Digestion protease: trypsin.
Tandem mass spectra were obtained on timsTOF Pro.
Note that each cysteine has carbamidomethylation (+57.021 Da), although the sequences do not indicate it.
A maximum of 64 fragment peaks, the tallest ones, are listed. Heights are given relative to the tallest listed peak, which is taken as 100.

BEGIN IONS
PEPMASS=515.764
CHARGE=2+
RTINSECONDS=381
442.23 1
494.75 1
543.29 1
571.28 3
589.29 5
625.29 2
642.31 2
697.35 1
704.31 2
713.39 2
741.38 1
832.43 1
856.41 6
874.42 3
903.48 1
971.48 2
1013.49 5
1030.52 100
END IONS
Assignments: y5 = 589.29, y6 = 704.31, y8 = 874.42, b4 = 442.23, b5 = 571.28, b6 = 642.31, b7 = 741.38, b8 = 856.41, b6-NH3 = 625.29, a5 = 543.29, a7 = 713.39, precursor = 1030.52
Best hit: RAVDEAVDR
Est. probability: 0.99
Theoretical neutral mass: 1029.5203 Da | Share of listed intensity explained: 92% | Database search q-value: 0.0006 | From protein: Methyl-accepting chemotaxis protein McpR, putative (CC_2810, Q9A4M0) | Protein's organism: Caulobacter vibrioides | Observed mass: 1029.513 Da | Termini: one end was not made by the enzyme